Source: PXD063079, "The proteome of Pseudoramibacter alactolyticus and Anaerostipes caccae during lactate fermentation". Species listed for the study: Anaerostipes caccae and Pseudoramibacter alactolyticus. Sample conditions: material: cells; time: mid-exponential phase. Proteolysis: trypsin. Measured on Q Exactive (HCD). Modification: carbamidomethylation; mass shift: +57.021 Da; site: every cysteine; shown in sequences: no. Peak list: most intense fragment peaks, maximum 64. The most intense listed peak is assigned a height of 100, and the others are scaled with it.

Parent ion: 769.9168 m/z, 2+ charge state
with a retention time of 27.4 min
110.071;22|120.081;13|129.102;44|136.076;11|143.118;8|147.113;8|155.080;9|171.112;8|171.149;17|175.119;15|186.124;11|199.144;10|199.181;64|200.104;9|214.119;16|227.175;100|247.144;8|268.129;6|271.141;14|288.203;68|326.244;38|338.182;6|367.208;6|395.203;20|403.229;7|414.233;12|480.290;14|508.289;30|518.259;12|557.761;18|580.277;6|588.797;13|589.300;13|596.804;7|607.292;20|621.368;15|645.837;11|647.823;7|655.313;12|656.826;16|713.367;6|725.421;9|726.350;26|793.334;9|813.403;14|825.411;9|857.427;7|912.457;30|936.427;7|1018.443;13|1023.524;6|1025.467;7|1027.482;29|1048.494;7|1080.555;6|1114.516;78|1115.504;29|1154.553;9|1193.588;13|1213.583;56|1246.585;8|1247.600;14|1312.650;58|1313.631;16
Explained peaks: y(1) +R at 175.119 | y(2) +L at 288.203 | y(3) +D at 403.229 | y(4) +D at 518.259 | y(5) +H at 655.313 | y(6) +A at 726.350 | y(7) +V at 825.411 | y(8) +S at 912.457 | y(9) +D at 1027.482 | y(10) +S at 1114.516 | y(10)++ at 557.761 | y(11) +V at 1213.583 | y(11)++ at 607.292 | y(12) +V at 1312.650 | y(12)++ at 656.826 | y(13)++ +I at 713.367 | b(2) +II at 227.175 | b(3) +V at 326.244 | y(12)-H2O++ at 647.823 | a(2) at 199.181 | int. VA-CO at 143.118 | int. VA at 171.112 | int. VV-CO at 171.149 | int. VV at 199.144 | int. SVAH at 395.203 | H immonium at 110.071
Likeliest peptide: IIVVSDSVAHDDLR (0.99)
Modifications: none | Formula: C66H111N19O23 | Calculated monoisotopic mass: 1537.8100 Da | Matched intensity: 62% | Backbone bonds with an ion: 13 of 13 | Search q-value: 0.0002 | Taxon: Anaerostipes caccae | Observed mass: 1537.819 Da